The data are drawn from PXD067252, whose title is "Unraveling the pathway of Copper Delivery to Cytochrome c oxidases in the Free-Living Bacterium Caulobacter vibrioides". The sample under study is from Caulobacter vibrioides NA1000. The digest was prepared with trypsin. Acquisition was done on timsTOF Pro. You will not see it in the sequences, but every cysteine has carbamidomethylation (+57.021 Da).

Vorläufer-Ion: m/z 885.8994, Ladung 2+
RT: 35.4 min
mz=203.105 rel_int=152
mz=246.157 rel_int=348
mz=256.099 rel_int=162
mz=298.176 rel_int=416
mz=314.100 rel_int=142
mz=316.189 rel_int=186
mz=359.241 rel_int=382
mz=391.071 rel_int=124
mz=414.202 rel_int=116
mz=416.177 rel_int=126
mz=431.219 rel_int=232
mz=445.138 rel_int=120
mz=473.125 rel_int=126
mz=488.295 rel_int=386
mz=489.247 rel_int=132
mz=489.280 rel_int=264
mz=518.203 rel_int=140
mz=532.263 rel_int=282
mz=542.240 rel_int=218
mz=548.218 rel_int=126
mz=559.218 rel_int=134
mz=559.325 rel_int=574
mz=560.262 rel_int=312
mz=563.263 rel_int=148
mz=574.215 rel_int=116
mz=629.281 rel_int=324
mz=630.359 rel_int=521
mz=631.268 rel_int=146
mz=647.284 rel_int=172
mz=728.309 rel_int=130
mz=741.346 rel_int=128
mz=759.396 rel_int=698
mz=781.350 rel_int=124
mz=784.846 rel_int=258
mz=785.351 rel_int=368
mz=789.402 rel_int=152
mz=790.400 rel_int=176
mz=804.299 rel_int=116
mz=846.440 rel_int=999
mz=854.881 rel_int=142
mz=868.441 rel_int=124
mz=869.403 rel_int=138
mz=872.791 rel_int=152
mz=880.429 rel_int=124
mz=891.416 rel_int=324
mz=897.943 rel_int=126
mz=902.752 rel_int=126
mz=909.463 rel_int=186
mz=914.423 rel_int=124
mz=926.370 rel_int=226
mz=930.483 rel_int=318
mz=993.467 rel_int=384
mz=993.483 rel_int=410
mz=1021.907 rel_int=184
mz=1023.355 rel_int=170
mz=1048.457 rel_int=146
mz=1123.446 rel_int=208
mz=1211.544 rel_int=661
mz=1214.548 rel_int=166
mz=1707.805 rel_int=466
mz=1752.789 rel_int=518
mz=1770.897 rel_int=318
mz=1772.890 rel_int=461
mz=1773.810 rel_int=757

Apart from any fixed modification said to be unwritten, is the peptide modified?
Yes. To report: oxidation on M8.

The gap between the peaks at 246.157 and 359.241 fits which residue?
The gap equals 113.084 and corresponds to leucine or isoleucine (L/I), which has a residue mass of 113.084.

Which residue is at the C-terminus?
The residue is arginine (R).

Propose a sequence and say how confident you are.
TTLDESMM[+15.9949]SEAAEIAR
Assignment confidence: 99%
Not ruled out: none

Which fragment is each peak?
y2 at 246.157 | y3 at 359.241 | y5 at 559.325 | y6 at 630.359 | y7 at 759.396 | y8 at 846.440 | y9 at 993.467 | y11 at 1211.544 | y13²⁺ at 728.309 | y14²⁺ at 784.846 | b2 at 203.105 | b3 at 316.189 | b4 at 431.219 | b5 at 560.262 | b6 at 647.284 | b3-H2O at 298.176 | b5-H2O at 542.240 | b6-H2O at 629.281 | b10-H2O at 1123.446 | a5 at 532.263 | y14²⁺ iso1 at 785.351